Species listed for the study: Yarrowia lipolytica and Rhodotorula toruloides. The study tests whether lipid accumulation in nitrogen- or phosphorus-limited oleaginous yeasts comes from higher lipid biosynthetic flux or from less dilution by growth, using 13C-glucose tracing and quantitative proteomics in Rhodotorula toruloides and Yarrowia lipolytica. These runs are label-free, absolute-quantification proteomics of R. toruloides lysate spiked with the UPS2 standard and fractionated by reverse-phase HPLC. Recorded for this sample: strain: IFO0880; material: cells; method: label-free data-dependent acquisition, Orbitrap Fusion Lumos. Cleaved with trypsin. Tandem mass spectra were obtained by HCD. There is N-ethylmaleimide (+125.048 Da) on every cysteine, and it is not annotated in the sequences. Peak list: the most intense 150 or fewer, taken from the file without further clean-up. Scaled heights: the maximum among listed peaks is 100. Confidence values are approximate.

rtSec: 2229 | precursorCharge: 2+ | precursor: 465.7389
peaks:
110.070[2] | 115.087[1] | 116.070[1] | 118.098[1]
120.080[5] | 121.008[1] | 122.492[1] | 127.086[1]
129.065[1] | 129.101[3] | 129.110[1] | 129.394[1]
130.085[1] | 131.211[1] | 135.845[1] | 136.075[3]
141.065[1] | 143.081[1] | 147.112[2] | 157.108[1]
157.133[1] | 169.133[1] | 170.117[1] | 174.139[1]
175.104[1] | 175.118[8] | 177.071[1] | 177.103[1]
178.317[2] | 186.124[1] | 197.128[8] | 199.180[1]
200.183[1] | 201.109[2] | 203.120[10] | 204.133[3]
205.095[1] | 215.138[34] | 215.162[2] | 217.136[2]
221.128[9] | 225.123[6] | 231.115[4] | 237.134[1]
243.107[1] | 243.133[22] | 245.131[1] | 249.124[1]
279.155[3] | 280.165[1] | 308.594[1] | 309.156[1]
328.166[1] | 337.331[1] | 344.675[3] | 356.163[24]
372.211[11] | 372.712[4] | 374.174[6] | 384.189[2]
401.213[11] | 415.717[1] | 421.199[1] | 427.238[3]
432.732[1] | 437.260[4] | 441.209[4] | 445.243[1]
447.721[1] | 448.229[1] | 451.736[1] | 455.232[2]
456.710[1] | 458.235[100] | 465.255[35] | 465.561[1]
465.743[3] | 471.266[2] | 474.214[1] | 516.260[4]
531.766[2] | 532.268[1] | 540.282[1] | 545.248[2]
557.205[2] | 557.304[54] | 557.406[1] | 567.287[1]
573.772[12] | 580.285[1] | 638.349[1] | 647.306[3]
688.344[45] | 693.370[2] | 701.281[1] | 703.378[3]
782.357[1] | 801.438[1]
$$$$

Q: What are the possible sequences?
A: ELMVGPER
Confidence: 0.99
Other candidates: none close

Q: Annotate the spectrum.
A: 157.108: y1-H2O, 175.118: y1, 203.120: int(MV-CO), 215.138: a2, 217.136: int(LM-CO), 225.123: b2-H2O, 231.115: int(MV), 243.133: b2, 245.131: int(LM), 279.155: y5++, 344.675: y6++, 356.163: b3-H2O, 374.174: b3, 384.189: y3-NH3, 401.213: y3, 441.209: y4-NH3, 455.232: b4-H2O, 458.235: y4, 540.282: y5-NH3, 557.304: y5, 688.344: y6